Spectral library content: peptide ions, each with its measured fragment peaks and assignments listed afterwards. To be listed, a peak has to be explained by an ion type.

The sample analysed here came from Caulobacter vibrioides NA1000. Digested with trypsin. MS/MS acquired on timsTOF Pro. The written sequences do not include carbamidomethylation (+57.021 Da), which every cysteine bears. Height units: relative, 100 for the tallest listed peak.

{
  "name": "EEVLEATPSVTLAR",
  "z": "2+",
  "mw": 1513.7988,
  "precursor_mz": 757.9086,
  "ms2": [[259.093, 13, "b2+"], [340.153, 7, "b3-H2O+"], [358.161, 9, "b3+"], [453.236, 11, "b4-H2O+"], [460.284, 6, "y4+"], [471.245, 12, "b4+"], [572.297, 6, "a5+"], [582.279, 14, "b5-H2O+"], [600.284, 10, "b5+"], [619.862, 6, "y12-H2O++"], [671.330, 31, "b6+"], [743.440, 100, "y7+"], [754.368, 25, "b7-H2O+"], [844.489, 26, "y8+"], [915.522, 48, "y9+"], [1044.572, 50, "y10+"], [1157.653, 45, "y11+"], [1256.729, 5, "y12+"]]
}
ID confidence: secure, 99%

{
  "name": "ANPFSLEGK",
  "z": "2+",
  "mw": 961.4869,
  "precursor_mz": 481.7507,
  "ms2": [[255.142, 4, "a3+"], [283.136, 3, "b3+"], [332.168, 3, "y6-NH3++"], [380.201, 6, "y7-H2O++"], [437.723, 3, "y8-NH3++"], [446.255, 5, "y4+"], [533.292, 63, "y5+"], [574.287, 16, "internal PFSLE"], [662.351, 3, "y6-H2O+"], [680.359, 52, "y6+"], [759.412, 7, "y7-H2O+"], [777.413, 100, "y7+"]]
}
ID confidence: probable, 95%